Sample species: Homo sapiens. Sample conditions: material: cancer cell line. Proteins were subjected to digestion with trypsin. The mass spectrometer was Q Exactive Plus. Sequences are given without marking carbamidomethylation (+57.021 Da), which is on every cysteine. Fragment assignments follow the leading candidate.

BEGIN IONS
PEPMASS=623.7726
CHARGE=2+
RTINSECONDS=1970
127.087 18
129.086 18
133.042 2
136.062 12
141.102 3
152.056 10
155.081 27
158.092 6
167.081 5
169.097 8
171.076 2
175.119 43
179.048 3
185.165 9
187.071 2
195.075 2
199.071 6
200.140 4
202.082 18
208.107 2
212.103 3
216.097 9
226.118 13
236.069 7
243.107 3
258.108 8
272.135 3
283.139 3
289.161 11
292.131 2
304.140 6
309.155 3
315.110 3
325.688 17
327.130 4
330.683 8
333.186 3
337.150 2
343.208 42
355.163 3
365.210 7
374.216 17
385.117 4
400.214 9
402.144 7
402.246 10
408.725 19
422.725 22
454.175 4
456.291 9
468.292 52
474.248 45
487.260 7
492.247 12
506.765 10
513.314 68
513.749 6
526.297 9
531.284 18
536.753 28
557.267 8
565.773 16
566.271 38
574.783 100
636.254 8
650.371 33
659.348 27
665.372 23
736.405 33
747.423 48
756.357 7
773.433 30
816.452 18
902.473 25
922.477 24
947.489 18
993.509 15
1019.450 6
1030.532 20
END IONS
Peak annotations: 141.102 -> internal-PA-CO, 158.092 -> y1-NH3, 169.097 -> internal-PA, 175.119 -> y1, 202.082 -> b2, 315.110 -> b3-H2O, 325.688 -> y6++, 343.208 -> y3, 374.216 -> y7++, 402.144 -> b4-H3PO4, 408.725 -> y8-H3PO4++, 456.291 -> y4, 474.248 -> y9-H3PO4++, 513.314 -> y5, 574.783 -> prec-H3PO4++, 636.254 -> b6-H3PO4, 650.371 -> y6, 747.423 -> y7, 816.452 -> y8-H3PO4, 947.489 -> y9-H3PO4
Call: SNMS[Phospho]PHGLPAR (confidence 0.99)
Calculated mass: 1245.5326 Da; Precursor error: -1.5 ppm; Explained intensity: 44%; Bond coverage: 7 of 10; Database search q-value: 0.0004; Observed mass: 1245.531 Da